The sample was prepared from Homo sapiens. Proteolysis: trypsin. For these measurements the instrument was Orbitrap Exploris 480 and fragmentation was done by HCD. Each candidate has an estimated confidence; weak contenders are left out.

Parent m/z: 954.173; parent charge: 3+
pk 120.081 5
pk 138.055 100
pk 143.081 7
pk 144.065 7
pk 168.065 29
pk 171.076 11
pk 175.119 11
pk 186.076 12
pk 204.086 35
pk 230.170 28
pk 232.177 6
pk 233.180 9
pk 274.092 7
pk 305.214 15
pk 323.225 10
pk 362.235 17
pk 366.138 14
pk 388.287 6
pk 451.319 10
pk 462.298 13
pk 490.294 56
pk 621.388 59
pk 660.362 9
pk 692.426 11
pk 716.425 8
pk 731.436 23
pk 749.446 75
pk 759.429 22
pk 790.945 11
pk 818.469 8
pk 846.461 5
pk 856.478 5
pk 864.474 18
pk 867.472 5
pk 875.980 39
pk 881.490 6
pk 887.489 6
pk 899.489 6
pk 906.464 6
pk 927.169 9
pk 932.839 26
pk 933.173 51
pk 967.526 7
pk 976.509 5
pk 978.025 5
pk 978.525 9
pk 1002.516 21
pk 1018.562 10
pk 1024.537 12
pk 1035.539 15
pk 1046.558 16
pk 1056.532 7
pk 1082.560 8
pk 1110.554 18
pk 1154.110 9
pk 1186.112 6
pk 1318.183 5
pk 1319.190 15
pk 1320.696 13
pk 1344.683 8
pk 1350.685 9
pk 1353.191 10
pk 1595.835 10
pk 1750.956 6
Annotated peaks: 120.081 imm(F) | 143.081 P(ox)G-CO internal | 171.076 P(ox)G internal | 305.214 intact tag | 362.235 b1 | 451.319 y1 | 462.298 a2 | 490.294 b2 | 621.388 y3 | 660.362 b4 | 692.426 y4 | 716.425 P(ox)GP(ox)K(tmtpro) internal | 731.436 a5 | 749.446 y5 | 759.429 b5 | 790.945 y10++ | 846.461 y6-H2O | 864.474 y6 | 867.472 y12-NH3++ | 875.980 y12++ | 887.489 P(ox)GP(ox)K(tmtpro)GN internal | 899.489 b7-CH4SO | 906.464 b6 | 932.839 precursor-CH4SO+++ | 933.173 precursor-CH4SO+++ iso1 | 978.025 y14++ | 978.525 y14++ iso1 | 1035.539 y8 | 1046.558 b8-CH4SO | 1056.532 b15++ | 1082.560 a8 | 1110.554 b8 | 1154.110 y18-CH4SO++ | 1186.112 y18++ | 1750.956 y12
Peptide: (tmtpro)-GQP(ox)GVM(ox)GFP(ox)GP(ox)K(tmtpro)GNDGAP(ox)GK(tmtpro) (prob. 75%)
Neutral mass: 2859.497 Da